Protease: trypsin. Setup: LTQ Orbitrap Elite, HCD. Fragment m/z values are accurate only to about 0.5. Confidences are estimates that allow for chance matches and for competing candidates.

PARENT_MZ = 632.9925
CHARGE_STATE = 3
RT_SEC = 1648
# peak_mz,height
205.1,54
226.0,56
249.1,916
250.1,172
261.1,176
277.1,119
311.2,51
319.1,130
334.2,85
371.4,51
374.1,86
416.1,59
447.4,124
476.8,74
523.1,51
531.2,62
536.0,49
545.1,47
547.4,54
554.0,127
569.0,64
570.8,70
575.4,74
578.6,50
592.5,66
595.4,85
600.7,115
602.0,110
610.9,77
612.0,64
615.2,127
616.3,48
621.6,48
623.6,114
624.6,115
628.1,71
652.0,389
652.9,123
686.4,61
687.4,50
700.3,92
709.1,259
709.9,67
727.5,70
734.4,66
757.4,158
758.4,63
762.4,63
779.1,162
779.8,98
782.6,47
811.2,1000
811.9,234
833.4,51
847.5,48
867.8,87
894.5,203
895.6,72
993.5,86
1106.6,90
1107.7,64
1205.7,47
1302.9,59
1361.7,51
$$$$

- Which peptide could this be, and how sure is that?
  YIGM(ox)NPVLVHGGGPDINK
Certainty: 0.99

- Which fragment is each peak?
  249.1	a2
261.1	y2
277.1	b2
334.2	b3
374.1	y3
554.0	y11++
570.8	b10++
628.1	b12++
652.0	y13++
700.3	y7
709.1	y14++
757.4	y8
758.4	y8 isotope
762.4	b15++
782.6	y15++
811.2	y16++
867.8	y17++
894.5	y9
895.6	y9 isotope
993.5	y10
1106.6	y11
1107.7	y11 isotope
1205.7	y12
1302.9	y13